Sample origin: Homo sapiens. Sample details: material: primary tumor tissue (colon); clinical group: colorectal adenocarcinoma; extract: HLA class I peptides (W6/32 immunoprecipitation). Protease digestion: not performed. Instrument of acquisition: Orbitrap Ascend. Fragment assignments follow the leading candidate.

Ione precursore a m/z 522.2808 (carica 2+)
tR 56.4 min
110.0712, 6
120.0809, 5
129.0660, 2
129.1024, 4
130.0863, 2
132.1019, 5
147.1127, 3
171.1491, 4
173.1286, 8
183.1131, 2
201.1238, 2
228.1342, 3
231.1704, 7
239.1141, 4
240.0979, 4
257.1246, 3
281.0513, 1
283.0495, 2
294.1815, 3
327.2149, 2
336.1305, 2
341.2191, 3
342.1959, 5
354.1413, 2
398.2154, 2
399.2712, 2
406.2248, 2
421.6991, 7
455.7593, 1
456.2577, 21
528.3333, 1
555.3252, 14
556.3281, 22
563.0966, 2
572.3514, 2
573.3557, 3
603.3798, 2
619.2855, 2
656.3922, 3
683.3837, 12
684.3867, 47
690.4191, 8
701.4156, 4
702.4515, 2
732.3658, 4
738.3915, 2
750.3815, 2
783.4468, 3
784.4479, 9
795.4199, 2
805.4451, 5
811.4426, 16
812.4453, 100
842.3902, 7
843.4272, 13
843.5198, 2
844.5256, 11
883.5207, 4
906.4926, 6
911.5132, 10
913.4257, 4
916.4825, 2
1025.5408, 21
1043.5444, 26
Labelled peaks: y1 +K at 147.1127, y2 +F at 294.1815, y6 at 690.4191, y7 +D at 805.4451, y8 +T at 906.4926, b2 +HT at 239.1141, b3 +D at 354.1413, b7 at 750.3815, y1-H2O at 129.1024, y1-NH3 at 130.0863, b3-H2O at 336.1305, b6-H2O at 619.2855, b7-H2O at 732.3658, imm. H at 110.0712, imm. F at 120.0809
Putative peptide: HTDPVSIFK
How sure: 90%
Other contenders: none
Molecular formula: C48H74N12O14
Mass error: +2.2 ppm
Bonds covered: 5 of 8
Neutral mass: 1042.547 Da